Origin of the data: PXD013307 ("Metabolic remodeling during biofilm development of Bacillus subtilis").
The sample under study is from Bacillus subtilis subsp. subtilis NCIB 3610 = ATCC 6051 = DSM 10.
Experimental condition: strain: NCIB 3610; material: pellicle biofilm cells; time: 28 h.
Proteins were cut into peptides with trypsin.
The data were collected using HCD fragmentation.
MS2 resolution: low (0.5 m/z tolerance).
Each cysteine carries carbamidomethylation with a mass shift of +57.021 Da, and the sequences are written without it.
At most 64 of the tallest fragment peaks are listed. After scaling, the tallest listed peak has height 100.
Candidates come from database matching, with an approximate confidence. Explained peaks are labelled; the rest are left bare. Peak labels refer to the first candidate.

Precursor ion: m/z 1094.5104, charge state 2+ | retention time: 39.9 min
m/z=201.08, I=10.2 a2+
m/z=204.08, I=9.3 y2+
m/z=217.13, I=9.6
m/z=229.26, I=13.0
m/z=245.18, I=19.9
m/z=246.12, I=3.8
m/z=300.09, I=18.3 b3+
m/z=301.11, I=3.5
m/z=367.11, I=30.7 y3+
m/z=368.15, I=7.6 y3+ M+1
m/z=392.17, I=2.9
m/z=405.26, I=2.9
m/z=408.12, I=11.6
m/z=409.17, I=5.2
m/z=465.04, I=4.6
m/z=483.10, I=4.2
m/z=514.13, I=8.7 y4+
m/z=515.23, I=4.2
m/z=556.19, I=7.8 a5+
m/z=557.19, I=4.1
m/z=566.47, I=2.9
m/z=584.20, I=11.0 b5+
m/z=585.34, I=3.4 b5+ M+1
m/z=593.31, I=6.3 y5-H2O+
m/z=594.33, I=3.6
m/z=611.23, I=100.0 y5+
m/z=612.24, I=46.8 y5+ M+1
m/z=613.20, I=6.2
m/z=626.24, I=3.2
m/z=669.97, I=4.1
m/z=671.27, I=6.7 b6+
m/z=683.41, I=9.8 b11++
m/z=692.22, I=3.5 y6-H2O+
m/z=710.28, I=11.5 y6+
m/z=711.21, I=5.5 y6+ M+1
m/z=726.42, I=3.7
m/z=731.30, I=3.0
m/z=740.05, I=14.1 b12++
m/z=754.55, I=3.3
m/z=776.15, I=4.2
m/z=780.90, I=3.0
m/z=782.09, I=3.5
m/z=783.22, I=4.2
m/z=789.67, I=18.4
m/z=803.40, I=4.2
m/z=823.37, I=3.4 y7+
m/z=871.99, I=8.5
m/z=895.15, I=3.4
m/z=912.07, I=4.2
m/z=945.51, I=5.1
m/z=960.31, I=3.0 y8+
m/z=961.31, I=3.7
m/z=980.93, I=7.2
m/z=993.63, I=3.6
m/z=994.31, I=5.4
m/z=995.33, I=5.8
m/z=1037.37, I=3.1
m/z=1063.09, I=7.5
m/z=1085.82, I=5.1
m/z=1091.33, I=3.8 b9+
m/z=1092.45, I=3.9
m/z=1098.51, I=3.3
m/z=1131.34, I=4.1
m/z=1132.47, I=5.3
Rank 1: DIAFHSMCEHHLVPFYGK - confident
Mods: only the fixed ones
Formula: C100H142N26O26S2
Precursor mass error: +1.5 ppm
Share of listed intensity explained: 58%
Bond coverage: 11 of 17
Protein match: GTP cyclohydrolase 1 (folE, P19465)
Protein positions: 71-88
Species: Bacillus subtilis